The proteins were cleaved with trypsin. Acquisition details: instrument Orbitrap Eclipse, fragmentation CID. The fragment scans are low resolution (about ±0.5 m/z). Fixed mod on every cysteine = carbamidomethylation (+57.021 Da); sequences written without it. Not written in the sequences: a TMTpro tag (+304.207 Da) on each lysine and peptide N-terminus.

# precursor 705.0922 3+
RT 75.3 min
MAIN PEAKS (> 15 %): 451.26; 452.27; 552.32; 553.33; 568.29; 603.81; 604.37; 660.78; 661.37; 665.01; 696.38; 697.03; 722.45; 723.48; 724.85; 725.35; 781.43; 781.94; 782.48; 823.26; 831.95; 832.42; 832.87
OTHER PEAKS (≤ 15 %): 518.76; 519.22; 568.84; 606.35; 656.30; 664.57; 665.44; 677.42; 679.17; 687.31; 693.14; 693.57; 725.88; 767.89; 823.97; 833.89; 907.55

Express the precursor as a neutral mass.
The expression (m/z − 1.00728) × 3 evaluates to 2112.255 Da.

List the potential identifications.
HGPVEVLVANAGITK
How sure: very high, 99%

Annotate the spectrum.
y1+ 451.26
b7++ 518.76
y2+ 552.32
y2+ 13C 553.33
b8++ 568.84
b9++ 603.81
b10++ 661.37
y3+ 665.44
b11-H2O++ 687.31
b11++ 696.38
y4+ 722.45
y4+ 13C 723.48
b12++ 725.35
b13++ 781.94
b14++ 832.42
y6+ 907.55

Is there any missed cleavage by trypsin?
No, none.

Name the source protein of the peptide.
3-oxoacyl-[acyl-carrier-protein] reductase (KY5_1720c, A0A291Q5D0), residues 71 to 85.

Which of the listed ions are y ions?
y1, y2, y3, y4 and y6.